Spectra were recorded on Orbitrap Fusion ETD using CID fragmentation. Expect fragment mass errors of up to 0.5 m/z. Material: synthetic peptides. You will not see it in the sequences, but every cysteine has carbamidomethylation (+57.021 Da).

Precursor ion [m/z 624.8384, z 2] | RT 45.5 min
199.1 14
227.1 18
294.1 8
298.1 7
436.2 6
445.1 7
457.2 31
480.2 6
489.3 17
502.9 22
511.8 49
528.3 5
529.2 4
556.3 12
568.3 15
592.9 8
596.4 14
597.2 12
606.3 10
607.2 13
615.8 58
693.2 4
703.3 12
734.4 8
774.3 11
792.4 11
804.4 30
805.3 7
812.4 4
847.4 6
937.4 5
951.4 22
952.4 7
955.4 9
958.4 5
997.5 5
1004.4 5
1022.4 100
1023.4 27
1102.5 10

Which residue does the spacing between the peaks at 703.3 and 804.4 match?
The step is 101.1; threonine (T) has residue mass 101.0 and matches it.

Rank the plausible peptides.
LLAM[Oxidation]TFVYFK (confident, 99%)

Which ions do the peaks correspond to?
199.1 a2, 227.1 b2, 294.1 y2, 298.1 b3, 445.1 b4, 457.2 y3, 502.9 y8-H2O²⁺, 511.8 y8²⁺, 528.3 b5-H2O, 556.3 y4, 568.3 y9²⁺, 615.8 parent-H2O²⁺, 693.2 b6, 703.3 y5, 774.3 b7-H2O, 792.4 b7, 804.4 y6, 805.3 y6 isotope, 937.4 b8-H2O, 951.4 y7, 952.4 y7 isotope, 955.4 b8, 1004.4 y8-H2O, 1022.4 y8, 1023.4 y8 isotope, 1102.5 b9

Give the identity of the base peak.
The peak at m/z 1022.4 belongs to y8, i.e. the last 8 residues (AMTFVYFK), charge 1+.